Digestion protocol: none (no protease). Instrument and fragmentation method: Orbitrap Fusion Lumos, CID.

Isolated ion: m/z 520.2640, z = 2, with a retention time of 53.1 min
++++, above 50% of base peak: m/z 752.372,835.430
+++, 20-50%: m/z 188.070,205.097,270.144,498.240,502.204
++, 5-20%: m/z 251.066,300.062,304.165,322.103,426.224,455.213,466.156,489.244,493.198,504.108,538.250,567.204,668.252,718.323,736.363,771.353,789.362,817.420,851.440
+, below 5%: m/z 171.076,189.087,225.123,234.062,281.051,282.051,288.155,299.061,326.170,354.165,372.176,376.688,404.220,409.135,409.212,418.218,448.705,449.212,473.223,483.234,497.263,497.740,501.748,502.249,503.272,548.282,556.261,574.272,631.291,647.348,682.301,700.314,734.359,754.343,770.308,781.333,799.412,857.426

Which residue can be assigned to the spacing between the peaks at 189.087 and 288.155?
Here the gap is 99.068, a match for valine (V) with its residue mass of 99.068.

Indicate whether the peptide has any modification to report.
Nope.

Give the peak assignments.
205.10: y1 +W | 304.17: y2 +V | 752.37: y6 | 376.69: y6 2+ | 851.44: y7 +V | 426.22: y7 2+ | 189.09: b2 +TS | 288.16: b3 +V | 736.36: b7 | 835.43: b8 +V | 418.22: b8 2+ | 734.36: y6-H2O | 171.08: b2-H2O | 270.14: b3-H2O | 817.42: b8-H2O | 409.21: b8-H2O 2+ | 449.21: internal VPDH | 548.28: internal PDHVV

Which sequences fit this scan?
TSVPDHVVW - 99%

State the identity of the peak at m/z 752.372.
For m/z 752.372, the assignment is y6: the last 6 residues (PDHVVW), charge 1+.